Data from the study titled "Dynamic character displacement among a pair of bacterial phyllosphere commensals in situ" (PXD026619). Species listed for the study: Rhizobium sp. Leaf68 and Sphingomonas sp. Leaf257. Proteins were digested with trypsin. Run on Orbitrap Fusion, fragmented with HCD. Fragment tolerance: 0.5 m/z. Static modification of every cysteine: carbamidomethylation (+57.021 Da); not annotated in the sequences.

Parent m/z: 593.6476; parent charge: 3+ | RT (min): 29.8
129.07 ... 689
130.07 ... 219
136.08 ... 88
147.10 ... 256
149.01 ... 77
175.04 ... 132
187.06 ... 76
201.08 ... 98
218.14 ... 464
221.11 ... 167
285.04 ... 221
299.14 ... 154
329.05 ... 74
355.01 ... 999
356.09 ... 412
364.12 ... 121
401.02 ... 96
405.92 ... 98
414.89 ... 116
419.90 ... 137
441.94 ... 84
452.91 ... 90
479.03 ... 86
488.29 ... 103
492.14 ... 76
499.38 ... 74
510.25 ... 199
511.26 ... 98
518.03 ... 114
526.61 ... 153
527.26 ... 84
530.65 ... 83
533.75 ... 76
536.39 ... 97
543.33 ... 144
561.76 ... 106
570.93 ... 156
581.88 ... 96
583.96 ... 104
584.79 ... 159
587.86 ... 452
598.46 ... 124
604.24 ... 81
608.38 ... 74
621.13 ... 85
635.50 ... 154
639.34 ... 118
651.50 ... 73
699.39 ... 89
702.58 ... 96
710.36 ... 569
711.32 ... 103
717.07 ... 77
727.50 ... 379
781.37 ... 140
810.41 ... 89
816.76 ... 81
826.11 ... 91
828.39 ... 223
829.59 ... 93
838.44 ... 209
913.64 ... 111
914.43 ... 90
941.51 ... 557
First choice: LRQEAETLKAEYEAK [secure, 99%]
Precursor mass error: -0.0 ppm | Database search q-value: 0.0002 | Precursor neutral mass: 1777.921 Da | Order not fixed by the main ion series: L1-E4
Explained peaks:
  129.07 y_1-H2O
  136.08 immonium Y
  147.10 y_1
  201.08 y_2-NH3
  218.14 y_2
  329.05 y_3-H2O
  414.89 b_7²⁺
  419.90 y_7²⁺
  492.14 y_4-H2O
  499.38 a_4
  510.25 y_4
  527.26 b_4
  570.93 b_10²⁺
  587.86 prec-H2O³⁺
  598.46 b_5
  635.50 b_11²⁺
  639.34 y_5
  699.39 a_6
  710.36 y_6
  711.32 y_6 isotope
  717.07 b_12²⁺
  727.50 b_6
  781.37 b_13²⁺
  810.41 b_7-H2O
  828.39 b_7
  829.59 b_7 isotope
  838.44 y_7
  941.51 b_8